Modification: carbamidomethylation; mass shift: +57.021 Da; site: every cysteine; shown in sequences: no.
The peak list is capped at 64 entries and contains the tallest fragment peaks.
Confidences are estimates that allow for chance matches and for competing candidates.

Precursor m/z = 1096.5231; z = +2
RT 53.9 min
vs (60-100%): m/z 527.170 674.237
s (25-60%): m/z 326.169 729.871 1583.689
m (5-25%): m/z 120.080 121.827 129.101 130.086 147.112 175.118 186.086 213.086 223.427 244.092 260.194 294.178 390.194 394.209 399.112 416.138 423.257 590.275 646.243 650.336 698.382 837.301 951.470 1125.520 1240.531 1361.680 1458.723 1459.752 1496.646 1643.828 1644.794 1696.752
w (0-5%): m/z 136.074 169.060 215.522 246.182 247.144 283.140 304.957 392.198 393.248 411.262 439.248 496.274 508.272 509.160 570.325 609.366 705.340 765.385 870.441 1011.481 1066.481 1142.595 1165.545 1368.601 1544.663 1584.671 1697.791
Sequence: VAPDLISQQDTCVDSTSSLR, 90%
Modifications: only the fixed ones | Calculated mass: 2191.0427 Da | Mass error: -5.0 ppm | Share of listed intensity explained: 13% | Bond coverage: 10 of 19 | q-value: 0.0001 | Order not fixed by the main ion series: V1-A2, P3-L5, T11-V13, S15-L19
Labelled peaks: {"y1": 175.12, "b5": 496.27, "b6": 609.37, "y6": 650.34, "y7": 765.39, "y18++": 1011.48, "y10": 1125.52, "y11": 1240.53, "y12": 1368.60, "y13": 1496.65, "y14": 1583.69, "y15": 1696.75}

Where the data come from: The sample material stems from Mus musculus. Sample details: material: male germ cells; fraction: fraction 1. Proteins were digested with trypsin. Instrument: Q Exactive HF (fragmentation by HCD).